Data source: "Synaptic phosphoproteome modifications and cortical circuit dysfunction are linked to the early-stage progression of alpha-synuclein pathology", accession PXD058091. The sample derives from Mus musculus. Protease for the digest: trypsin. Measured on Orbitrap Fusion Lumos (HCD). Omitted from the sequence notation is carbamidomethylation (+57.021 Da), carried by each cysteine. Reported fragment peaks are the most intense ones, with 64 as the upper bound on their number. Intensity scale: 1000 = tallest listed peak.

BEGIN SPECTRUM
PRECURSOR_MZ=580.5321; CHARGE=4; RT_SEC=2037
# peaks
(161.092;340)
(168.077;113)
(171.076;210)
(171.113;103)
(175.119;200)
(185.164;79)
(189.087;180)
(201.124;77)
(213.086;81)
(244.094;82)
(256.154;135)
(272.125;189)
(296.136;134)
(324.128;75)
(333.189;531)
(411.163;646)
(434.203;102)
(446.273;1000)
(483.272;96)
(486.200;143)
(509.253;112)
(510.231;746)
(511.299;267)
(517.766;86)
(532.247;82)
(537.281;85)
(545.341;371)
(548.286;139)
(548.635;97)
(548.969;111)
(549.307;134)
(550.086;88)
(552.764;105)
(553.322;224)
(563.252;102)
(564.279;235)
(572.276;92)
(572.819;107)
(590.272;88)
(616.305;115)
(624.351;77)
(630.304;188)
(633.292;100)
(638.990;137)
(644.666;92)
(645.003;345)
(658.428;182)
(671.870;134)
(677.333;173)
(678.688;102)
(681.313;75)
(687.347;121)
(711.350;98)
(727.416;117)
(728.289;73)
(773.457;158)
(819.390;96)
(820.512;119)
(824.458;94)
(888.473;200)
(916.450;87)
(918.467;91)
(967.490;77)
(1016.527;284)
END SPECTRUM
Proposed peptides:
- TSTPTGHGAS(ph)PTKQDDLVISAR - moderate
- TST(ph)PTGHGASPTKQDDLVISAR - very weak
Localization is not certain.
Protein match: Diacylglycerol lipase-alpha (Dagla, Q6WQJ1)
Organism: Mus musculus
Matched peaks (first sequence):
y1+	175.119
y3+	333.189
y4+	446.273
y5+	545.341
y6+	658.428
y7+	773.457
y8+	888.473
y9+	1016.527
y10++	572.819
y12++	671.870
y15++	819.390
y17++	916.450
y19+++	677.333
b2+	189.087
b2-H2O+	171.076
b3-H2O+	272.125
a2+	161.092
int TGH	296.136